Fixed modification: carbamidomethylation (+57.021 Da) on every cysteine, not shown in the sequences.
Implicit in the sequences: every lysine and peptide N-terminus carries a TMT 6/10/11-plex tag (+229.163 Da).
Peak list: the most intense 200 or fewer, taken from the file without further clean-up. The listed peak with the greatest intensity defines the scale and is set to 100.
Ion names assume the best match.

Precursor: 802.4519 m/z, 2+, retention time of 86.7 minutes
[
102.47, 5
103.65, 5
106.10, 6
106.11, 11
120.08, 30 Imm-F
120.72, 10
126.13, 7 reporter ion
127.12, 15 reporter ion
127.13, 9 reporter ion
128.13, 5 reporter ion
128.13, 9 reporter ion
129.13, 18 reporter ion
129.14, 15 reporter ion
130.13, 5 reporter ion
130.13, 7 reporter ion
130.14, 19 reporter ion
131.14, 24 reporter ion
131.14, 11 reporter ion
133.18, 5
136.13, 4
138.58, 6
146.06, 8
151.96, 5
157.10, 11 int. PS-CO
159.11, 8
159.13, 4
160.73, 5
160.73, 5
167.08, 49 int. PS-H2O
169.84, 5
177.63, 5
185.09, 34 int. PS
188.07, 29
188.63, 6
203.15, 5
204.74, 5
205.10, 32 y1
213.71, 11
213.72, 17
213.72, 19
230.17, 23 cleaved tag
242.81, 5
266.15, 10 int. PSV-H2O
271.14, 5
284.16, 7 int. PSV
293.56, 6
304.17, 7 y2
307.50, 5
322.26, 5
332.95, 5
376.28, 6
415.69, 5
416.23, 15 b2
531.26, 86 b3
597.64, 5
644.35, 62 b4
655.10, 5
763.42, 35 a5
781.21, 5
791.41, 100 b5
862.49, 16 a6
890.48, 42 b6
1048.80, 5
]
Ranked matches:
1. ADDLFVIIPSVW, 99%
Mods: only the fixed ones
Elemental formula: C75[13C]4H119N14[15N]O20
Precursor mass error: +2.0 ppm
Bonds covered: 7 of 11
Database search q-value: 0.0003
Source protein: Telomere-associated protein RIF1 (Rif1, Q9XZ34)
Location: 691-702
Observed mass: 1602.889 Da
Order taken from the database: A1-D2, I7-S10

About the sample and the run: Sample source (organism): Drosophila melanogaster. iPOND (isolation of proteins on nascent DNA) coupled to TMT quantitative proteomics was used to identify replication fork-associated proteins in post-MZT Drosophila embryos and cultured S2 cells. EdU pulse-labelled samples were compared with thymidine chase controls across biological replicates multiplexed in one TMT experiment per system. Sample details: material: whole embryos; time: 3-5 h after egg laying (post-MZT); extract: iPOND streptavidin pull-down of EdU-labelled nascent chromatin; multiplexed conditions: EdU pulse and thymidine chase replicates. Proteolysis: trypsin. Method used for fragmentation: HCD.